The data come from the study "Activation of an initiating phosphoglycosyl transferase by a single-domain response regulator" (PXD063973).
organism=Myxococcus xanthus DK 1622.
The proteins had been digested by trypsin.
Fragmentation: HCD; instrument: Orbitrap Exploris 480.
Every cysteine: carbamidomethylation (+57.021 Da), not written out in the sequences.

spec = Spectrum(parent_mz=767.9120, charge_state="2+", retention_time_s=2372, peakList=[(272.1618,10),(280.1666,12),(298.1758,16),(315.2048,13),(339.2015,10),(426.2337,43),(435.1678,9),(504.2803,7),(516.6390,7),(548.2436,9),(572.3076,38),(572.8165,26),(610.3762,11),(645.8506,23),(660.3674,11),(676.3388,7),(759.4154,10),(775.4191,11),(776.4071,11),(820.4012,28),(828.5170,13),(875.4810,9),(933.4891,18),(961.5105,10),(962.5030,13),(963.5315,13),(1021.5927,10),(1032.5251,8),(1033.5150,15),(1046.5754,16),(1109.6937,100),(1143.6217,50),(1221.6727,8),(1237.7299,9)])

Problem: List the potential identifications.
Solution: LMFPLICGVSELR (0.99)

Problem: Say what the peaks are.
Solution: y4 504.2803, y10++ 572.3076, y11++ 645.8506, y6 660.3674, y7 820.4012, y8 933.4891, y9 1046.5754, y10 1143.6217
Likely also present: SPLQPALGELLVGLK, 2+, precursor 767.96. Ions: b3 298.1758, b4 426.2337, y8 828.5170, y11 1109.6937